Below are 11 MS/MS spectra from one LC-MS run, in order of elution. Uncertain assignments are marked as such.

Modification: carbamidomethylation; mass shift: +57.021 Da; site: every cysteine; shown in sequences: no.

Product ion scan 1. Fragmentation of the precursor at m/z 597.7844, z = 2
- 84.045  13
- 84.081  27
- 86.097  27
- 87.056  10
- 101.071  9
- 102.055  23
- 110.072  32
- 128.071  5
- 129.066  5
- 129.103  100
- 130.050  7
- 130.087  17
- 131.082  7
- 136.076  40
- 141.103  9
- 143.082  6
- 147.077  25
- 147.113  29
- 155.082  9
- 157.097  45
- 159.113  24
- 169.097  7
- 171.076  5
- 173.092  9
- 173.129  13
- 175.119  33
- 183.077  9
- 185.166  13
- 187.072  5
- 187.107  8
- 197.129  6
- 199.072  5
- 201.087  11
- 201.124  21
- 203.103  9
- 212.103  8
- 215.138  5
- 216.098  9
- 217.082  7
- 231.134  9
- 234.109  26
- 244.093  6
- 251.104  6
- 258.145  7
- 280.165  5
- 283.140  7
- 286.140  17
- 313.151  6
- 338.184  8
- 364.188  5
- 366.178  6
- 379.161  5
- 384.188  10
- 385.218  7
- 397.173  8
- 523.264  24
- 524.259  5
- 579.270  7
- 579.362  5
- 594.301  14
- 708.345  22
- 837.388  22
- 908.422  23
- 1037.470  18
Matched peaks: y(1) (175.119), y(2) (338.184), y(4) (523.264), y(5) (594.301), y(6) (708.345), y(7) (837.388), y(8) (908.422), y(9) (1037.470), b(2) (157.097), b(3) (286.140), a(2) (129.103), a(3) (258.145), internal AG (129.066), internal EA-CO (173.092), internal EA-H2O (183.077), internal EA (201.087), internal EN-CO (216.098), internal EN (244.093), Imm-E-H2O (84.045), Imm-N (87.056), Imm-Q (101.071), Imm-E (102.055), Imm-Y (136.076)
Proposed peptide: GVEAENAGQYR isolated at M+1 (prob. 99%)
Bonds covered: 8 of 10
Species: Caenorhabditis elegans
Residues the ladder does not order: G1-V2, G8-Q9

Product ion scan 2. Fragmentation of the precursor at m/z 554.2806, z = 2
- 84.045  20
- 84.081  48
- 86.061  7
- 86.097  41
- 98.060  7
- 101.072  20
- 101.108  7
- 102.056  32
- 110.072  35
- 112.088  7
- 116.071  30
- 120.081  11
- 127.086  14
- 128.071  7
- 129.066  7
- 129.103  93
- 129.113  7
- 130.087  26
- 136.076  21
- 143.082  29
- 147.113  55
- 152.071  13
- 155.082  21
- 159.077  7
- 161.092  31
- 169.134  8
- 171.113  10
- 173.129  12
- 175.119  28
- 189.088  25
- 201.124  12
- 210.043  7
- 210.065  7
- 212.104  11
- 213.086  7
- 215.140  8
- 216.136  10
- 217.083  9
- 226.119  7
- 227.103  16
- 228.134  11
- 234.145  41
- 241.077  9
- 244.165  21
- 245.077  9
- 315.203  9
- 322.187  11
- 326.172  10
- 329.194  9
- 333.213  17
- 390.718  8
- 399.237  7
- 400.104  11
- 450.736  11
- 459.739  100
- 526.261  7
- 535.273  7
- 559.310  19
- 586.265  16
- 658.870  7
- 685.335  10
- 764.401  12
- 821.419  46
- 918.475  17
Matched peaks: y(1) (147.113), y(2) (234.145), y(3) (333.213), y(7) (764.401), y(8) (821.419), y(9) (918.475), y(9) 2+ (459.739), b(2) (189.088), y(1)-H2O (129.103), y(1)-NH3 (130.087), y(2)-H2O (216.136), y(3)-H2O (315.203), y(9)-H2O 2+ (450.736), a(2) (161.092), internal PGG (212.104), internal PGGTCI (586.265), Imm-K-NH3 (84.081), Imm-L/I (86.097), Imm-K (101.108)
Proposed peptide: STPGGTCIVSK isolated at M+1 (prob. 99%)
Bonds covered: 6 of 10
Species: Caenorhabditis elegans
Residues the ladder does not order: S1-T2, G5-I8

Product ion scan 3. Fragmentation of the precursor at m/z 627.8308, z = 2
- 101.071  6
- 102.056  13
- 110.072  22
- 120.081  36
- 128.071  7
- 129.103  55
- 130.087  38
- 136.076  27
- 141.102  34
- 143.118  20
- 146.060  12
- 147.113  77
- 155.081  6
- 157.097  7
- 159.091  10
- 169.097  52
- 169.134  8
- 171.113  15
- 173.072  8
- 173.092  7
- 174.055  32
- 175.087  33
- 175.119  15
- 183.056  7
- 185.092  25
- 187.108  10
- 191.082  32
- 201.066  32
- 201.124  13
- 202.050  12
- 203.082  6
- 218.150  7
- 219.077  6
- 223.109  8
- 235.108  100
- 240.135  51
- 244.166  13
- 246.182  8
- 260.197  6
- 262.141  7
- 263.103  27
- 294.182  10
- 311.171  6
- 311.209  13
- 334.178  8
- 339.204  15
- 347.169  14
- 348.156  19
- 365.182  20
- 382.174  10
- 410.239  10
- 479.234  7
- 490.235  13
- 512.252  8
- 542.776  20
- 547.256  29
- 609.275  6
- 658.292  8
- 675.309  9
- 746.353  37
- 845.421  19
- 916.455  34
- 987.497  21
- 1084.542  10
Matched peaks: y(1) (147.113), y(2) (262.141), y(4) (490.235), y(5) (547.256), y(6) (675.309), y(7) (746.353), y(8) (845.421), y(9) (916.455), y(10) (987.497), y(11) (1084.542), y(11) 2+ (542.776), b(2) (171.113), b(4) (339.204), b(5) (410.239), y(1)-H2O (129.103), y(1)-NH3 (130.087), y(6)-NH3 (658.292), a(2) (143.118), a(4) (311.209), internal APA (240.135), internal APAA (311.171), Imm-Q (101.071)
Proposed peptide: VAPAAVAQGPMDK (prob. 99%)
Bonds covered: 10 of 12
Species: Caenorhabditis elegans
Residues the ladder does not order: V1-A2, P10-M11

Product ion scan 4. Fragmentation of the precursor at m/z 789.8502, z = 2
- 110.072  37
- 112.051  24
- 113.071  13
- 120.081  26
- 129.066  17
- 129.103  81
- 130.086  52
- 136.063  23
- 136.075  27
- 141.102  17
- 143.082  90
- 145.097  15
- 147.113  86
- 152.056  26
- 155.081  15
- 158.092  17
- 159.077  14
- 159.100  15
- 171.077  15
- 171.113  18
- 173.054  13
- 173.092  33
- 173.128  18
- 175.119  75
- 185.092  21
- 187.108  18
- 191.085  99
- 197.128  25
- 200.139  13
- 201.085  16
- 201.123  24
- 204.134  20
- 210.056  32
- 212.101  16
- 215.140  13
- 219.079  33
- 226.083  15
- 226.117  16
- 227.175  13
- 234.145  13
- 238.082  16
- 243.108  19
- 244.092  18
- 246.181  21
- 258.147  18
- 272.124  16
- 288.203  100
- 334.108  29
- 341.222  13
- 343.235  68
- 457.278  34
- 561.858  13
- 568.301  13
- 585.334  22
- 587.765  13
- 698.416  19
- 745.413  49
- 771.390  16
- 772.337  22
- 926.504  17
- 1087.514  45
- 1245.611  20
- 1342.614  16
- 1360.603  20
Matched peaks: y(1) (147.113), y(2) (246.181), y(3) (343.235), y(4) (457.278), y(5) (585.334), y(6) (698.416), y(9) (1087.514), y(11) (1245.611), y(12) (1360.603), b(2) (219.079), b(3) (334.108), y(1)-H2O (129.103), y(1)-NH3 (130.086), y(5)-NH3 (568.301), y(12)-H2O (1342.614), a(2) (191.085)
Proposed peptide: SMDGTCNN(deam)LQNPVK (prob. 55%); alternatively SMDGTCN(deam)NLQNPVK (prob. 40%)
Positional isomers that this scan does not fully resolve.
Species: Caenorhabditis elegans

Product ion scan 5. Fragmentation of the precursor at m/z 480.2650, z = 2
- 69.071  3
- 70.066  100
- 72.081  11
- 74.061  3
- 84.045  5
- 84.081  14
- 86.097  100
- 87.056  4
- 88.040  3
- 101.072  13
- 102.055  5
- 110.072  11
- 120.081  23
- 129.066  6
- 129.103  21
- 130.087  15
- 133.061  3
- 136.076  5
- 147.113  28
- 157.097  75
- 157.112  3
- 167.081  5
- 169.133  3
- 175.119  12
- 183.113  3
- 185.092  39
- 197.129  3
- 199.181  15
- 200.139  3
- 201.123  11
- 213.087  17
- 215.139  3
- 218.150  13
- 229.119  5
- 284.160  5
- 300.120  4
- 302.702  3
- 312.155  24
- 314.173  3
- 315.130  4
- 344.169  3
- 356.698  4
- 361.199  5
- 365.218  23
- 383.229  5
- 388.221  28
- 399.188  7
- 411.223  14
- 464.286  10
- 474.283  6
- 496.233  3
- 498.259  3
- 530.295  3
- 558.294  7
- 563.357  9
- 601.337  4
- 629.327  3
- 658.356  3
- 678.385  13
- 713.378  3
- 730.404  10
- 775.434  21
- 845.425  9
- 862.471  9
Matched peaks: y(1) (147.113), y(2) (218.150), y(3) (365.218), y(4) (464.286), y(5) (563.357), y(6) (678.385), y(7) (775.434), y(7) 2+ (388.221), y(8) (862.471), b(2) (185.092), y(1)-H2O (129.103), y(1)-NH3 (130.087), y(2)-H2O (200.139), y(2)-NH3 (201.123), b(2)-H2O (167.081), a(2) (157.097), internal PD (213.087), internal SPD (300.120), internal PDV (312.155), internal DVV (314.173), internal SPDV (399.188), internal PDVV (411.223), internal PDVVF (558.294), internal PDVVFA (629.327), Imm-P (70.066), Imm-V (72.081), Imm-K-NH3 (84.081), Imm-D (88.040), Imm-F (120.081)
Proposed peptide: PSPDVVFAK (prob. 99%)
Bonds covered: 8 of 8
Species: Caenorhabditis elegans
Residues the ladder does not order: none

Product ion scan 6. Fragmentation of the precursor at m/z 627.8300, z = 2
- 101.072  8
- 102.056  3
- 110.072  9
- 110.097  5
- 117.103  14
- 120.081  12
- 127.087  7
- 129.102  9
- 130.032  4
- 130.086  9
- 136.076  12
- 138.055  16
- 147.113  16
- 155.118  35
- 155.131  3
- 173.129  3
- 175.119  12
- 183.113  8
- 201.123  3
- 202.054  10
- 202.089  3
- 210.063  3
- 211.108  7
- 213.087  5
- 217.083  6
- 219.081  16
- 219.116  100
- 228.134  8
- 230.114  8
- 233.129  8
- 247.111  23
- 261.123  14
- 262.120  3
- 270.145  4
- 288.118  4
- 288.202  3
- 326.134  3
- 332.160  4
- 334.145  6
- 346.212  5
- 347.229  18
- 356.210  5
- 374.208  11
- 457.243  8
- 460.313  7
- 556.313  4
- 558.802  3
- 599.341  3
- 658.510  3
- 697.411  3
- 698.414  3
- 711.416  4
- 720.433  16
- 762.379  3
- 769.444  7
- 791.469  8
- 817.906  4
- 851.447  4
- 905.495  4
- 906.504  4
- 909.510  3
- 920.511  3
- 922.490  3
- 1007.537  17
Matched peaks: y(1) (147.113), y(3) (347.229), y(4) (460.313), y(6) (720.433), y(7) (791.469), y(8) (920.511), y(9) (1007.537), b(2) (247.111), b(3) (334.145), y(1)-H2O (129.102), y(1)-NH3 (130.086), b(2)-CH4SO (183.113), b(3)-CH4SO (270.145), a(2) (219.116), internal TV-CO (173.129), internal TV (201.123), internal SE (217.083), internal PY-CO (233.129), internal PY (261.123), internal SEA (288.118), internal APY (332.160), internal PYI (374.208), Imm-E (102.056), Imm-Y (136.076)
Proposed peptide: M(ox)VSEAPYITVK isolated at M+1 (prob. 99%)
Bonds covered: 7 of 10
Species: Caenorhabditis elegans
Residues the ladder does not order: M1-V2, P6-Y7, T9-V10

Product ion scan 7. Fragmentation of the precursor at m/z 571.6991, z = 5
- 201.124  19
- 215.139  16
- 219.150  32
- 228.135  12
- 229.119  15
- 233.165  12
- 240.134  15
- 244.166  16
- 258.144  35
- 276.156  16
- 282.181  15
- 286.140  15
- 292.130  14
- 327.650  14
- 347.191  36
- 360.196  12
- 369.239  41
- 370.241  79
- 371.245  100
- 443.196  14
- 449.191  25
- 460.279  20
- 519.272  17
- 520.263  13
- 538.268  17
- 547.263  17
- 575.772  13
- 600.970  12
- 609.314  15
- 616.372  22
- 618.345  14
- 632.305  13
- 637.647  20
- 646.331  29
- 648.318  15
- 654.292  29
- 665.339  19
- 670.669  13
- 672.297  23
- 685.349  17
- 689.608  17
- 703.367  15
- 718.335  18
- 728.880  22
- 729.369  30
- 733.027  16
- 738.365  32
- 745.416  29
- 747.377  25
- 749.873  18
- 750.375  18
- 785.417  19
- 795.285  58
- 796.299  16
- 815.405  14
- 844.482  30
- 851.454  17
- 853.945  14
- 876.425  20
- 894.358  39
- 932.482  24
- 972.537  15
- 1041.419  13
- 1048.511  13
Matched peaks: y(2) (276.156), y(3) (347.191), y(4) (460.279), y(6) (616.372), y(7) (745.416), y(8) (844.482), y(9) (972.537), y(13) 2+ (728.880), y(14) 2+ (785.417), y(15) 2+ (853.945), y(18) 3+ (665.339), b(5) (646.331), b(6) (747.377), b(17) 3+ (670.669), y(2)-H2O (258.144), b(6)-H2O (729.369), a(2) (219.150), internal VEG (286.140), internal FRNE (547.263)
Proposed peptide: VFRNETLDATHLAEFHQVEGVIAEK isolated at M+1 (prob. 99%)
Bonds covered: 13 of 24
Species: Caenorhabditis elegans
Residues the ladder does not order: V1-E5, D8-T10, A13-H16, G20-V21, E24-K25

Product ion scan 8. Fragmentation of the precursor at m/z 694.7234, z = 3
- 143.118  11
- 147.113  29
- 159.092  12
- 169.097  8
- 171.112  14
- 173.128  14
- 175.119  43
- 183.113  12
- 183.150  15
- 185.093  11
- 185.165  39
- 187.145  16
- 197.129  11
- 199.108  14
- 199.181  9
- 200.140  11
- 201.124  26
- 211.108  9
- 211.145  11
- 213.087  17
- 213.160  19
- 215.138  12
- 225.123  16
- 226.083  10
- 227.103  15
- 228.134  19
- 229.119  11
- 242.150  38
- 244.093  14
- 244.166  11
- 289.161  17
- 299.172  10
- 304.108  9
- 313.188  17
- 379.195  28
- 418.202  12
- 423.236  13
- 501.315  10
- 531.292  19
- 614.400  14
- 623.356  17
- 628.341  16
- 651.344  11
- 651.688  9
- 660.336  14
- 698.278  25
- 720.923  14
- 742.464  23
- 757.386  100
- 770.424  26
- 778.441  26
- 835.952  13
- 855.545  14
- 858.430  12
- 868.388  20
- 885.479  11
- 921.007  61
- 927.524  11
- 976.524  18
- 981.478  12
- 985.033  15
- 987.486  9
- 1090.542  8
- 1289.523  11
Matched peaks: y(1) (175.119), y(4) (501.315), y(5) (614.400), y(6) (742.464), y(7) (855.545), y(11) 2+ (720.923), y(12) 2+ (778.441), y(13) 2+ (835.952), y(14) 2+ (885.479), y(15) 2+ (921.007), y(16) 2+ (985.033), b(2) (242.150), b(3) (313.188), y(16)-NH3 2+ (976.524), b(2)-NH3 (225.123), internal QAV (299.172)
Proposed peptide: IQAVDDRYIH(ox)LQLVNIR (prob. 50%); alternatively other (prob. 50%)

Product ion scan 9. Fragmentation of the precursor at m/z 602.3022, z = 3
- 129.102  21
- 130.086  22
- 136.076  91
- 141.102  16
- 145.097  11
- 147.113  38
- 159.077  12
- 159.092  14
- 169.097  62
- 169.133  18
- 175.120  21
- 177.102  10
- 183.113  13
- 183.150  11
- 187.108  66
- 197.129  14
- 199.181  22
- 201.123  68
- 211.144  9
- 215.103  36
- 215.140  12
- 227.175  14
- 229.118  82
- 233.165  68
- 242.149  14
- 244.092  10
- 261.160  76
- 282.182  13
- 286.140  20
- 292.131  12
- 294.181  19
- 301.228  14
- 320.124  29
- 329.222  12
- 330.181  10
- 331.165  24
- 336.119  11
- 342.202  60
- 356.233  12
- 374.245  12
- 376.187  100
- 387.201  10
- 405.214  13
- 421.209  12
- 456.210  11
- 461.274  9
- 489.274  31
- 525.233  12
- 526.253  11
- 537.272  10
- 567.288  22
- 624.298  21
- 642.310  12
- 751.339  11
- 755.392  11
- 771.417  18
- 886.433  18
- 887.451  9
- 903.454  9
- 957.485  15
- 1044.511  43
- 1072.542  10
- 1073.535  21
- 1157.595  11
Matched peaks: y(1) (147.113), y(2) (294.181), y(3) 2+ (197.129), y(7) (771.417), y(9) (957.485), y(10) (1044.511), y(11) (1157.595), b(2) (215.103), y(1)-H2O (129.102), y(1)-NH3 (130.086), a(2) (187.108)
Proposed peptide: VDIDGFISADSGPHVFK isolated at M+1 (prob. 99%)
Bonds covered: 8 of 16
Species: Caenorhabditis elegans
Residues the ladder does not order: V1-D2, I3-F6, A9-D10, S11-H14

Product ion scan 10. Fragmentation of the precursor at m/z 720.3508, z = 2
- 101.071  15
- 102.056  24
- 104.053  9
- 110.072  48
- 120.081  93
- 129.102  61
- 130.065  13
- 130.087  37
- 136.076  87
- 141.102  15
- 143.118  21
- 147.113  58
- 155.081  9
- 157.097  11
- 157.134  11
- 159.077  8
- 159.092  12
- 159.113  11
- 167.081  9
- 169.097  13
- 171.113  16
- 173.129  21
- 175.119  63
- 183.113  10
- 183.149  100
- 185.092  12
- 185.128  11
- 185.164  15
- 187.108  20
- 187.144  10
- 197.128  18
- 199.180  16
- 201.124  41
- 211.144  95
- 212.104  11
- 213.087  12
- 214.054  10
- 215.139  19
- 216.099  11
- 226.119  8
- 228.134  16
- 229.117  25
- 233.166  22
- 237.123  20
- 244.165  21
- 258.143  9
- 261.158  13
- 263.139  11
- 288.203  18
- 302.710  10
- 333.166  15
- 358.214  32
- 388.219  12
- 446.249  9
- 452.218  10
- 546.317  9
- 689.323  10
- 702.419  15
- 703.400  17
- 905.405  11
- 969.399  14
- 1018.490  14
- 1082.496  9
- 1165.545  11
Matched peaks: y(1) (147.113), y(4) (452.218), y(8) (969.399), b(2) (211.144), b(3) (358.214), y(1)-H2O (129.102), y(1)-NH3 (130.087), y(4)-CH4SO (388.219), y(6)-CH4SO (689.323), y(8)-CH4SO (905.405), y(9)-CH4SO (1018.490), a(2) (183.149), Imm-M (104.053), Imm-F (120.081), Imm-W (159.092)
Proposed peptide: PLFITDWDGTM(ox)K (prob. 60%); alternatively other (prob. 40%)

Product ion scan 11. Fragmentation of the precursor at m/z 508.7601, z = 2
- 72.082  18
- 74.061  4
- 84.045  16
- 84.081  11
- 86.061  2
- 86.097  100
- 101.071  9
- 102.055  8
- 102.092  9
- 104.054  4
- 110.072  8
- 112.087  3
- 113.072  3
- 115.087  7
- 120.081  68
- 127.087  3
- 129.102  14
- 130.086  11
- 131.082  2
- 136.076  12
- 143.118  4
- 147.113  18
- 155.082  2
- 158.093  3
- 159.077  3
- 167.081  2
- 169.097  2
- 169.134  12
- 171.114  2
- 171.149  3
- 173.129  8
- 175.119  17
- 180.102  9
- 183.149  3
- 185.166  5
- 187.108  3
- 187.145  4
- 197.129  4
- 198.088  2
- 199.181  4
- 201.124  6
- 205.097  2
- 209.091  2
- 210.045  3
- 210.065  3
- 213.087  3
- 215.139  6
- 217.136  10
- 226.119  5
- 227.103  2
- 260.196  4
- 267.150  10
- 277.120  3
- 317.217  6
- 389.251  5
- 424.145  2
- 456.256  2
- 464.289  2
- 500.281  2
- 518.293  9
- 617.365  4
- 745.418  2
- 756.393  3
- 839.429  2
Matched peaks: y(1) (147.113), y(2) (260.196), y(3) (317.217), y(4) (464.289), b(2) (277.120), y(1)-H2O (129.102), y(1)-NH3 (130.086), internal GL-CO (143.118), internal GL (171.114), internal FG (205.097), Imm-E-H2O (84.045), Imm-K-NH3 (84.081), Imm-L/I (86.097), Imm-E (102.055), Imm-M (104.054), Imm-F (120.081)
Proposed peptide: IM(diox)EFFGLK (prob. 60%); alternatively other (prob. 40%)

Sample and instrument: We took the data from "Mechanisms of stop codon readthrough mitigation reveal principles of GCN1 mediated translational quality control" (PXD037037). Organisms in this study: Caenorhabditis elegans and Homo sapiens. The proteins underwent trypsin digestion. Fragmentation by HCD; spectra measured on Q Exactive HF.